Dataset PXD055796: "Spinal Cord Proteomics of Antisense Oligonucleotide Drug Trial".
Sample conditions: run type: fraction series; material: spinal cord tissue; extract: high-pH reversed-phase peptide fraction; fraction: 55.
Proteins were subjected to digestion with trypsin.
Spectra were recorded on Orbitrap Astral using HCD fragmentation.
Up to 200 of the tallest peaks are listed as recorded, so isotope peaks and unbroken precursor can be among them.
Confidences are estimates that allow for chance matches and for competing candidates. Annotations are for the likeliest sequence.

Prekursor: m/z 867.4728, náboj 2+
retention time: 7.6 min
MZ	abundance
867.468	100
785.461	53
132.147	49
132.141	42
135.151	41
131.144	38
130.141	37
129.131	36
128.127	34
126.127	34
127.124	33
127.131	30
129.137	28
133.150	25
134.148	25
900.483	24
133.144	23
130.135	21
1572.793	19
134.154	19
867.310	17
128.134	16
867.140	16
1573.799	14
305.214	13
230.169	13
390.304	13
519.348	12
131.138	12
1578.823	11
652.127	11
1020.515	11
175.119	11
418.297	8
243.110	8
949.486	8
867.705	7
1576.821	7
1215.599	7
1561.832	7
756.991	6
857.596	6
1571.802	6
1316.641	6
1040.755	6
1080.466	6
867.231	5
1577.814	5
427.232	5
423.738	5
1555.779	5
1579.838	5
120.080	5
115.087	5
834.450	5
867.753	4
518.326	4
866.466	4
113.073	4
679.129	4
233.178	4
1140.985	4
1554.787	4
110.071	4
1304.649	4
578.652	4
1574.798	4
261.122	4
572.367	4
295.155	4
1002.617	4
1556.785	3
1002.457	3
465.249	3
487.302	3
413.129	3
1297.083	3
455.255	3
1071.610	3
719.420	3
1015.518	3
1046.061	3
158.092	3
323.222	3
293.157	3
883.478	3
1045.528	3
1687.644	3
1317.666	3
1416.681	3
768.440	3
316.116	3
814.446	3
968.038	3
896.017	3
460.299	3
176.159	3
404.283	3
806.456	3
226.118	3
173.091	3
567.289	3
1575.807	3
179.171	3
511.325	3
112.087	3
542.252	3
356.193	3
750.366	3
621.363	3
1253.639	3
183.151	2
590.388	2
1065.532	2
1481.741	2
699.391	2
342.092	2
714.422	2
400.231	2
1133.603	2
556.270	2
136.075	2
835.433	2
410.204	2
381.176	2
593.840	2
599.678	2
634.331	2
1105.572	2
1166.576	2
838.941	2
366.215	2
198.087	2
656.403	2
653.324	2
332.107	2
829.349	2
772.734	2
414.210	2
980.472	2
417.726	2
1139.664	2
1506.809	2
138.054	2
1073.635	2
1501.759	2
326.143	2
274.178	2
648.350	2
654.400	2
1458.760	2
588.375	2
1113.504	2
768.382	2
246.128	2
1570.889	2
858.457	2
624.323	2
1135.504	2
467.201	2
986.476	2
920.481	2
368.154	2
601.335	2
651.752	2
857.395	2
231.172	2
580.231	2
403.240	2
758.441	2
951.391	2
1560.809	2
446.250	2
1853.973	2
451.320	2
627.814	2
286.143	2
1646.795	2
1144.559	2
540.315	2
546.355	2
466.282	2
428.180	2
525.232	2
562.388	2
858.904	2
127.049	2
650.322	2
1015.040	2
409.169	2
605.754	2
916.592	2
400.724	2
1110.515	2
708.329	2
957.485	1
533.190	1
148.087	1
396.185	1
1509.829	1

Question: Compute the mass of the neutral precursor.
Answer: 1732.931 Da, found by subtracting 1.00728 from the m/z and multiplying the difference by 2.

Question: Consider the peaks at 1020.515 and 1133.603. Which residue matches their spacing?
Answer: The gap amounts to 113.088; the matching residue is leucine or isoleucine (L/I) at residue mass 113.084.

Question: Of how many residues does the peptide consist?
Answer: 13 residues in total.

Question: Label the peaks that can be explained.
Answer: 175.12 -> y1, 487.30 -> y4, 601.34 -> y5, 714.42 -> y6, 785.46 -> y7, 900.48 -> y8, 1015.52 -> y9, 1144.56 -> y10, 1215.60 -> y11, 1316.64 -> y12, 418.30 -> b1, 519.35 -> b2, 590.39 -> b3, 719.42 -> b4, 834.45 -> b5, 949.49 -> b6, 1020.52 -> b7, 1133.60 -> b8, 158.09 -> y1-NH3, 768.44 -> y7-NH3, 883.48 -> y8-NH3, 650.32 -> y12-NH3^2+, 572.37 -> b3-H2O, 390.30 -> a1, 562.39 -> a3, 806.46 -> a5, 858.46 -> precursor-H2O^2+, 867.47 -> precursor^2+, 316.12 -> internal AED, 356.19 -> internal LNQ, 427.23 -> internal ALNQ, 112.09 -> R-NH3 immonium, 305.21 -> whole tag, 126.13 -> reporter, 127.12 -> reporter, 127.13 -> reporter, 128.13 -> reporter, 128.13 -> reporter, 129.13 -> reporter, 129.14 -> reporter, 130.14 -> reporter, 130.14 -> reporter, 131.14 -> reporter, 131.14 -> reporter, 132.14 -> reporter, 132.15 -> reporter, 133.14 -> reporter, 133.15 -> reporter, 134.15 -> reporter, 134.15 -> reporter, 135.15 -> reporter

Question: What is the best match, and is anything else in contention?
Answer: [TMTpro]-LTAEDDALNQIAR
Conf.: high, 99%

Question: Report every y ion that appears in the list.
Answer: y1, y4, y5, y6, y7, y8, y9, y10, y11 and y12.

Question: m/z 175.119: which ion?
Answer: Assignment for m/z 175.119: y1, i.e. the last residue (R), charge 1+.